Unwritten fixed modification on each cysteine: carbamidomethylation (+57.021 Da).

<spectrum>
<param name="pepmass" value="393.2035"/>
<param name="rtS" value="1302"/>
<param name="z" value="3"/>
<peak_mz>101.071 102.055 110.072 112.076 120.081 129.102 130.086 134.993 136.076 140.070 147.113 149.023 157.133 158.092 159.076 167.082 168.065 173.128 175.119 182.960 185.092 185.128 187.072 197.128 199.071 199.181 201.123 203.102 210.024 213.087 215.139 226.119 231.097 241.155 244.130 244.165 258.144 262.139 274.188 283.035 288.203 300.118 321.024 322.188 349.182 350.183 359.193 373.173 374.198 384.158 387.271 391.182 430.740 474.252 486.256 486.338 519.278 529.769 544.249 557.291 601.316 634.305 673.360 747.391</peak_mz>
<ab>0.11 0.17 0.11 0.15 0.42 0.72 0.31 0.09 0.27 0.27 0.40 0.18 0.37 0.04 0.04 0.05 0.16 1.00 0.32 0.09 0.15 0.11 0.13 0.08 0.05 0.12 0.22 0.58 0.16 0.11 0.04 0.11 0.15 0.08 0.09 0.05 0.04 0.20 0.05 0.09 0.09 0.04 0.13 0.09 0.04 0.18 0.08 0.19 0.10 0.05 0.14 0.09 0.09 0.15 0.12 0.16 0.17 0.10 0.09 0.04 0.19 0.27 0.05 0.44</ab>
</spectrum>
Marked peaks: immonium E 102.055, y1-H2O 129.102, y1-NH3 130.086, y1 147.113, a2 203.102, b2-H2O 213.087, b2 231.097, y2-H2O 244.130, y2 262.139, b3-H2O 300.118, y3-H2O 373.173, y6++ 374.198, y3 391.182, y7++ 430.740, y8++ 474.252, int LDKE 486.256, y4 519.278, y9-H2O++ 529.769, y5 634.305, y6 747.391
Match: TESILDKEDK, near certain
Modifications: none
Chemical formula: C49H84N12O21
From protein: Ataxin-2-like protein (Atxn2l, Q7TQH0)
Species: Mus musculus
Precursor neutral mass: 1176.589 Da
Order taken from the database: T1-E2

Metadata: Sample species: Mus musculus. The sample: material: brain lysate; extract: RNA pulldown eluate (biotin elution). Proteins were proteolysed with trypsin. Data acquired on Q Exactive HF.